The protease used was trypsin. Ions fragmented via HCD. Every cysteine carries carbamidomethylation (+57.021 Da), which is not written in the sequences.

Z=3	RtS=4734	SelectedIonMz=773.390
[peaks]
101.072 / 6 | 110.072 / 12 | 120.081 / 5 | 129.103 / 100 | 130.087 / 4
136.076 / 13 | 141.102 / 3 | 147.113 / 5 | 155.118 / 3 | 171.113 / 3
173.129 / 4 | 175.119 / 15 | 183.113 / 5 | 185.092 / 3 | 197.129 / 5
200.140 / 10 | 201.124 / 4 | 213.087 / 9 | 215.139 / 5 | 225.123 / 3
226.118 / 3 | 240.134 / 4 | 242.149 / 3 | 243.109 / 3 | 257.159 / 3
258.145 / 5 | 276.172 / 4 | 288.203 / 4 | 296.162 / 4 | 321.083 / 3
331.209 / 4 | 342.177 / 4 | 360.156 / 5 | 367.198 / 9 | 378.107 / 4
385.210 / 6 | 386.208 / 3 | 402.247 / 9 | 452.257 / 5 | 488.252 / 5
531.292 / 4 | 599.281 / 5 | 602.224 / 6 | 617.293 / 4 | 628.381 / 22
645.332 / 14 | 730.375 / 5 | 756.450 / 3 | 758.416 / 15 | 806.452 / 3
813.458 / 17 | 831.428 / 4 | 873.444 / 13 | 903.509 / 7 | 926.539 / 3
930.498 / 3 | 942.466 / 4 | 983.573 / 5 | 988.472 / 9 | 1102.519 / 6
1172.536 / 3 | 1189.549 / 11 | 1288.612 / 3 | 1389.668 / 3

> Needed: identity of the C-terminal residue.
That is arginine (R).

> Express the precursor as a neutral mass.
It is 2317.148 Da, since (m/z − 1.00728) × 3 gives that value.

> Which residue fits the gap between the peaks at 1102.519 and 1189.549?
Here the gap is 87.030, a match for serine (S) with its residue mass of 87.032.

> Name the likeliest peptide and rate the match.
AKPDFKELTVSNN(+0.98)DINEAGVR
Certainty: confident, 98%

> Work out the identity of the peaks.
y7 at 758.42, y1 at 175.12, y6 at 645.33, y8 at 873.44, y11 at 1189.55, b2 at 200.14, y4 at 402.25, y9 at 988.47, y10 at 1102.52, int(KPDF) at 488.25, int(PDF) at 360.16, immonium F at 120.08, b2-NH3 at 183.11, int(PDFKEL) at 730.38, int(PDFKE) at 617.29, y5 at 531.29, y3 at 331.21, y12 at 1288.61, y2-NH3 at 257.16, y13 at 1389.67

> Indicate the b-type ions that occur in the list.
b2.

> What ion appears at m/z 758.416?
Ion: y7. m/z: 758.416. Corresponds to the last 7 residues (INEAGVR), charge 1+.

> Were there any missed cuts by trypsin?
The enzyme failed to cut after K6, giving a count of 1.

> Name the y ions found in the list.
y1, y3, y4, y5, y6, y7, y8, y9, y10, y11, y12 and y13.